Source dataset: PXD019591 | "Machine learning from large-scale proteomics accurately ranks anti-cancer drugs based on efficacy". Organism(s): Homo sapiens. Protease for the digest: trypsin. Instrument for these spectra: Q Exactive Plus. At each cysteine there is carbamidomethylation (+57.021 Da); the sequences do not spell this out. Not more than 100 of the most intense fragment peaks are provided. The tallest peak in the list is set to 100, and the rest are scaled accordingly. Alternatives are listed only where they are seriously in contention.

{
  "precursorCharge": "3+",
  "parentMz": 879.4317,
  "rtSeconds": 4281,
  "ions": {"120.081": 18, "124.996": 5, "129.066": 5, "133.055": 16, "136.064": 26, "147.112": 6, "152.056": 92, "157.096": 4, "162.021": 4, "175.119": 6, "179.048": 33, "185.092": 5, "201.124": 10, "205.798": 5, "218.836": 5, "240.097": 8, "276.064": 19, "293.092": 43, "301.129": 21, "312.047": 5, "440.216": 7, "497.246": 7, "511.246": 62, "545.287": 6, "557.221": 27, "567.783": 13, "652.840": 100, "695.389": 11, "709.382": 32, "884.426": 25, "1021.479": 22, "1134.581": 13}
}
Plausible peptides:
#1 HYLDQLNHILGILGSPSQEDLNC (0.90)
Elemental formula: C114H178N32O38S | Calculated monoisotopic mass: 2635.2701 Da | Matched intensity: 63% | Backbone bonds with an ion: 8 of 22 | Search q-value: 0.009 | Specificity: one end was not made by the enzyme
Annotation: y1 +C at 179.048; y2 +N at 293.092; b2 +HY at 301.129; b7 at 884.426; b8 +H at 1021.479; b8++ at 511.246; b9 +I at 1134.581; b9++ at 567.783; b11++ +LG at 652.840; b12++ +I at 709.382; y2-NH3 at 276.064; internal SP-CO at 157.096; internal SP at 185.092; internal PSQED at 557.221